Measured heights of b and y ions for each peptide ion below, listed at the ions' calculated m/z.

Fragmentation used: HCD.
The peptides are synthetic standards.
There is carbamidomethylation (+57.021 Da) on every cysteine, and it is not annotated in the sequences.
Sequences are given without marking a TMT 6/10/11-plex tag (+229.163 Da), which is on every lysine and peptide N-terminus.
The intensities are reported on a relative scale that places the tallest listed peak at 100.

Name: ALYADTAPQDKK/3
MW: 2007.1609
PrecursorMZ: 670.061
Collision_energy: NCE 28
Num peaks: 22
301.207 22 b1
367.270 100 y2++
376.276 7 y1
414.291 20 b2
424.784 6 y3++
537.340 79 y5++
572.858 8 y6++
577.355 13 b3
623.382 85 y7++
648.392 9 b4
680.895 11 y8++
716.414 17 y9++
733.534 5 y2
763.419 42 b5
797.946 19 y10++
816.953 6 b11++
848.561 2 y3
854.488 15 y11++
864.466 7 b6
935.504 17 b7
1073.672 10 y5
1275.642 12 b10

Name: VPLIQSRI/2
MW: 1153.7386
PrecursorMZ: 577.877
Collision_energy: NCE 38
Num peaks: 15
132.102 1 y1
288.203 3 y2
329.239 100 b1
375.235 3 y3
413.761 3 y7++
426.291 2 b2
503.294 5 y4
512.329 12 b7++
539.375 26 b3
616.378 7 y5
652.460 18 b4
729.462 4 y6
780.518 6 b5
826.515 88 y7
867.550 3 b6

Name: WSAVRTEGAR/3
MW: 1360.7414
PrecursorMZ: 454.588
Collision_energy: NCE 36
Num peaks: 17
175.119 100 y1
246.156 3 y2
303.178 42 y3
394.722 2 y7++
415.248 13 b5++
416.250 13 b1
430.241 7 y8++
432.220 23 y4
465.772 3 b6++
473.757 20 y9++
503.282 35 b2
530.293 20 b7++
533.268 48 y5
558.804 33 b8++
574.319 72 b3
594.322 32 b9++
673.387 26 b4

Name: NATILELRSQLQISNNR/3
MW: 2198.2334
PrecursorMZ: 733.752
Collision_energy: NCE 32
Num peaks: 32
175.119 43 y1
289.162 9 y2
344.213 22 b1
403.205 7 y3
415.250 22 b2
490.237 24 y4
516.298 45 b3
570.851 14 b8++
603.321 18 y5
608.331 3 y10++
614.367 4 b9++
629.382 69 b4
664.873 100 y11++
678.396 19 b10++
729.395 8 y12++
731.379 22 y6
734.938 20 b11++
742.466 41 b5
785.937 11 y13++
798.967 39 b12++
842.479 8 y14++
844.464 23 y7
855.509 14 b13++
871.509 66 b6
893.003 11 y15++
899.025 8 b14++
928.521 14 y16++
956.047 7 b15++
972.522 15 y8
984.593 8 b7
1013.068 26 b16++
1059.554 46 y9

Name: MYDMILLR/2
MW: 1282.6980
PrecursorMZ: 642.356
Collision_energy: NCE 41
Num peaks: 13
175.119 73 y1
288.203 9 y2
361.211 18 b1
401.287 6 y3
514.371 4 y4
524.274 8 b2
639.301 100 b3
645.412 55 y5
760.439 7 y6
770.341 80 b4
883.426 37 b5
923.502 13 y7
996.510 12 b6

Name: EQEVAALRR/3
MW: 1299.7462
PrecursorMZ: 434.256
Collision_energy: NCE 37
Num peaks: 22
175.119 62 y1
222.656 3 y3++
258.174 6 y4++
293.693 11 y5++
331.220 9 y2
343.227 30 y6++
359.213 20 b1
407.748 3 y7++
444.304 5 y3
471.778 15 y8++
487.271 64 b2
515.341 13 y4
563.825 12 b8++
586.378 20 y5
616.314 100 b3
685.447 5 y6
715.382 19 b4
786.419 13 b5
814.489 2 y7
857.457 7 b6
942.548 1 y8
970.541 3 b7